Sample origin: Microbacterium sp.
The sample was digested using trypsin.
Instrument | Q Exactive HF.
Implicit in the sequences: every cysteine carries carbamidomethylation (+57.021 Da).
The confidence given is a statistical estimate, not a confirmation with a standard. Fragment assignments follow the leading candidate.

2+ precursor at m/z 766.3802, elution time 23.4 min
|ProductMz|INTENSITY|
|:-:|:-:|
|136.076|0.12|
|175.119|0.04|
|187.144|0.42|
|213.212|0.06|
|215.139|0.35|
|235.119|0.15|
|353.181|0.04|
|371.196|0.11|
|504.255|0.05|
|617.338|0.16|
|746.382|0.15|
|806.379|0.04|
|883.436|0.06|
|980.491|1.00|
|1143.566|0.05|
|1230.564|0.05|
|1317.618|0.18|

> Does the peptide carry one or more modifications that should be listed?
No reportable modification.

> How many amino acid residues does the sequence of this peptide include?
Number of residues: 14.

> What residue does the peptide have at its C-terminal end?
The residue is arginine (R).

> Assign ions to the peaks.
175.119 (y1); 504.255 (y5); 617.338 (y6); 746.382 (y7); 883.436 (y8); 980.491 (y9); 1143.566 (y10); 1317.618 (y12); 215.139 (b2); 371.196 (b4-H2O); 187.144 (a2); 235.119 (int(PH)); 136.076 (immonium Y)

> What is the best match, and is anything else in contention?
TLSSYPHELSGGQR (very strong, 99%)

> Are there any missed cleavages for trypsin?
No missed sites.